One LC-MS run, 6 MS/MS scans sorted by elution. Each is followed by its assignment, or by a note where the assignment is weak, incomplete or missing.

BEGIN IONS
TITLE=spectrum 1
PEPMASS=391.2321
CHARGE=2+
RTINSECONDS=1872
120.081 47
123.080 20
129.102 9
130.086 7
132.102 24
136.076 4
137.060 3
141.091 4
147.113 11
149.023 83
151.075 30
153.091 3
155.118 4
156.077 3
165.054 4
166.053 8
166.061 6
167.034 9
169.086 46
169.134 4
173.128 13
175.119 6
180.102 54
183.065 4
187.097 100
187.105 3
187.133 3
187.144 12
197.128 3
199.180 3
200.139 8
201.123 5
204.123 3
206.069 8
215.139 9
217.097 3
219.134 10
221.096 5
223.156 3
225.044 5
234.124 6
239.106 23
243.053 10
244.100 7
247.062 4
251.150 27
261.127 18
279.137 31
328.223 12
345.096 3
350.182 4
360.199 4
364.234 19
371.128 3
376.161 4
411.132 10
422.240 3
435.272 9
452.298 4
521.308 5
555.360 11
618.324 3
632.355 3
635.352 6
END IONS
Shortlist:
* IHLAQSL, probability 0.60
Explained peaks:
132.102 y1+
201.123 y2-H2O+
219.134 y2+
223.156 a2+
251.150 b2+
364.234 b3+
435.272 b4+
632.355 b6-H2O+

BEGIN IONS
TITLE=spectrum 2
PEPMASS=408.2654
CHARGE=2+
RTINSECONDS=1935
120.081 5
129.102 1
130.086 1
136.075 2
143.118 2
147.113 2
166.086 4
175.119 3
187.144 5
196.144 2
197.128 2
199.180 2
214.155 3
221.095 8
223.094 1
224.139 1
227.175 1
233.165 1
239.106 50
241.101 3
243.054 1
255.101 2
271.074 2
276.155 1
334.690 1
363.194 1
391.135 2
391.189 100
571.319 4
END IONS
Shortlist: no peptide assigned

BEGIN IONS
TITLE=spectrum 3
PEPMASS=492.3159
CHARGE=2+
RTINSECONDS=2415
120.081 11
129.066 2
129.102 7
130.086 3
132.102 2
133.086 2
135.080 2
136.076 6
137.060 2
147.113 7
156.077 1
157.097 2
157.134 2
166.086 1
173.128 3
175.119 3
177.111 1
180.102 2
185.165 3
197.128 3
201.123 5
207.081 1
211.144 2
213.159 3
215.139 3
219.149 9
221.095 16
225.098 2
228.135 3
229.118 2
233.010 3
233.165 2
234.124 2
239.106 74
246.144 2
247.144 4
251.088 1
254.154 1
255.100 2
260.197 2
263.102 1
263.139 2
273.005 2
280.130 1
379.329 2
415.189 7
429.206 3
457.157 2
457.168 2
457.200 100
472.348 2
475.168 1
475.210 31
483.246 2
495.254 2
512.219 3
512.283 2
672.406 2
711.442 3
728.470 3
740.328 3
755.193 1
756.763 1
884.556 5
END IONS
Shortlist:
* VGVQQVLLK, probability 0.85
Cleavage: one end was not made by the enzyme
Explained peaks:
129.102 a2+
130.086 y1-NH3+
147.113 y1+
157.097 b2+
260.197 y2+
472.348 y4+
495.254 b5-NH3+
512.283 b5+
711.442 y6-NH3+
728.470 y6+
884.556 y8+

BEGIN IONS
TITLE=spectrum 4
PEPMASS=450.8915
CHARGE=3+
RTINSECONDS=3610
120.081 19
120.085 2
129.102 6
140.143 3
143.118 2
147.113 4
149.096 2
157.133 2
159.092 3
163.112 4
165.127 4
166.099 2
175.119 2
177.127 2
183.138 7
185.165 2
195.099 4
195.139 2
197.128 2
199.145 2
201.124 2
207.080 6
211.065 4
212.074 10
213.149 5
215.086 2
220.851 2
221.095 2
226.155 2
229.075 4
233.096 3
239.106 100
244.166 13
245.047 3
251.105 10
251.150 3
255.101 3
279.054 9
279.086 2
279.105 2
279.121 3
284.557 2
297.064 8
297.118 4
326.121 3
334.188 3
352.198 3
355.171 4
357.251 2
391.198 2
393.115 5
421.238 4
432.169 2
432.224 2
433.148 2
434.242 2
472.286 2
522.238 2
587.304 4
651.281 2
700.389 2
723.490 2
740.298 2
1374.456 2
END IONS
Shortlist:
* KFDMELDDLPK, probability 0.98
Cleavage: one end was not made by the enzyme
Explained peaks:
120.081 F immonium
129.102 y1-H2O+
147.113 y1+
226.155 y2-H2O+
244.166 y2+
357.251 y3+
391.198 b3+
522.238 b4+
587.304 y5+
651.281 b5+
700.389 y6+

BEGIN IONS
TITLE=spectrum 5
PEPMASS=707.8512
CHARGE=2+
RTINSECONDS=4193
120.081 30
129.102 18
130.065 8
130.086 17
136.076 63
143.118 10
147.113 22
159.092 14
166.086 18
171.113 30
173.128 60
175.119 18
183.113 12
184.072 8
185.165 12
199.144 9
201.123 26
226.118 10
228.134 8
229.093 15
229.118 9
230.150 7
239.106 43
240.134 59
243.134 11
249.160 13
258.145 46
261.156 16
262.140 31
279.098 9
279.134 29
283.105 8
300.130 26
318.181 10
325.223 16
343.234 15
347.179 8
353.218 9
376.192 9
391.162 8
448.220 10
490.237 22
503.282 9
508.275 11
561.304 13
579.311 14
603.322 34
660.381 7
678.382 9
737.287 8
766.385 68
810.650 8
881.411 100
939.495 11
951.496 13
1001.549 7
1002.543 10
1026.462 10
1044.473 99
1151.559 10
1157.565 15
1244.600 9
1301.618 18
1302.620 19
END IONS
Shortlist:
* LGSLYDYINSNR, probability 0.99
Cleavage: one end was not made by the enzyme
Explained peaks:
136.076 Y immonium
143.118 a2+
171.113 b2+
173.128 int SL-CO
175.119 y1+
183.113 int SL-H2O
201.123 int SL
228.134 int IN
230.150 a3+
240.134 b3-H2O+
258.145 b3+
279.098 int YD
353.218 b4-H2O+
376.192 y3+
490.237 y4+
603.322 y5+
766.385 y6+
881.411 y7+
1026.462 y8-H2O+
1044.473 y8+
1157.565 y9+
1244.600 y10+
1301.618 y11+
1302.620 y11+ iso1

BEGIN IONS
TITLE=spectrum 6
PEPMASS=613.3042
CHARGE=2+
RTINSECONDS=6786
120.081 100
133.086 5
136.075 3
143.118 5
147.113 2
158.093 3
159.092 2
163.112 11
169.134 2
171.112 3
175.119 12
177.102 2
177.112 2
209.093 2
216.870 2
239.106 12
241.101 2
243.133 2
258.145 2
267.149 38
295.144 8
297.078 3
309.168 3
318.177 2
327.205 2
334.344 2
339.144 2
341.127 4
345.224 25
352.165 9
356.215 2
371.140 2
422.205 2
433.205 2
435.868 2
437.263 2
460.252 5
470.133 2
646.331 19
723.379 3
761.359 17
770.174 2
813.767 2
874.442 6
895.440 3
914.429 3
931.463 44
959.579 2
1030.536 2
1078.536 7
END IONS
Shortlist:
* FFGLDWDGLR, probability 0.99
Cleavage: one end was not made by the enzyme
Explained peaks:
120.081 F immonium
143.118 int GL-CO
158.093 y1-NH3+
159.092 W immonium
171.112 int GL
175.119 y1+
267.149 a2+
295.144 b2+
345.224 y3+
352.165 b3+
433.205 int FGLD
460.252 y4+
646.331 y5+
761.359 y6+
874.442 y7+
914.429 y8-NH3+
931.463 y8+
1078.536 y9+

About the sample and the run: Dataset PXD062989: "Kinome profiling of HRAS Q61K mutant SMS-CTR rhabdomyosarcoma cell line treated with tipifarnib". Species sampled: Homo sapiens. Sample conditions: strain: SMS-CTR; material: rhabdomyosarcoma cell line; genotype: HRAS Q61K mutant; extract: multiplexed kinase inhibitor bead enrichment. Peptides were produced with trypsin as the protease. How were the spectra acquired? On Q Exactive HF, using HCD.